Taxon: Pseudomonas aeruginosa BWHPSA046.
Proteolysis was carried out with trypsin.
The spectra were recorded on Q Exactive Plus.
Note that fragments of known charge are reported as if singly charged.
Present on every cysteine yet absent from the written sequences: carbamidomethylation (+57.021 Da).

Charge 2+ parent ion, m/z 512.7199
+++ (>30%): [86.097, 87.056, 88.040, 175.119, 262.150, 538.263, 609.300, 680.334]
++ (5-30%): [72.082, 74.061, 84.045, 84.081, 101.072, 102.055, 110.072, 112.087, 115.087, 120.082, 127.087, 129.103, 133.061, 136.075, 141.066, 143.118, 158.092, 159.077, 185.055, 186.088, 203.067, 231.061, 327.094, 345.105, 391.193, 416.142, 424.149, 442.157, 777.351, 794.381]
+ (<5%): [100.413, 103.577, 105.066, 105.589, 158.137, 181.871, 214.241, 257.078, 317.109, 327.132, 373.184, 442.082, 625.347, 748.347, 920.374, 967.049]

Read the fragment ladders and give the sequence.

The neutral mass of the precursor (m/z 512.7199, 2+) is 1023.425 Da.

From a start of water plus a proton (19.018), the y ions read from the C-terminal end:
y1 175.119: +156.101 = R
y2 262.150: +87.031 = S
y3 391.193: +129.043 = E
y4 538.263: +147.070 = F
y5 609.300: +71.037 = A
y6 680.334: +71.034 = A
y7 794.381: +114.047 = N
Interval from the last y ion to the full peptide (MH+): 230.05 = tentatively D + D

Start at 1.007 (a proton) and follow the b series from the N-terminus:
b2 231.061: +230.054 = tentatively D + D
b3 345.105: +114.044 = N
b4 416.142: +71.037 = A

These singly charged ions give only part of the sequence: [230.054 Da]NAAFESR.

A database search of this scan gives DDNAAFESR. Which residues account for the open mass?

230.054 = DD (calculated 230.054)
The peptide's calculated mass is 1023.426 Da.

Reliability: confident
Peak annotations:
84.05: imm. E-H2O
87.06: imm. N
88.04: a1
102.06: imm. E
112.09: imm. R-NH3
120.08: imm. F
158.09: y1-NH3
175.12: y1
186.09: NA internal
203.07: a2
231.06: b2
262.15: y2
317.11: a3
327.09: b3-H2O
345.11: b3
373.18: y3-H2O
391.19: y3
416.14: b4
538.26: y4
609.30: y5
680.33: y6
777.35: y7-NH3
794.38: y7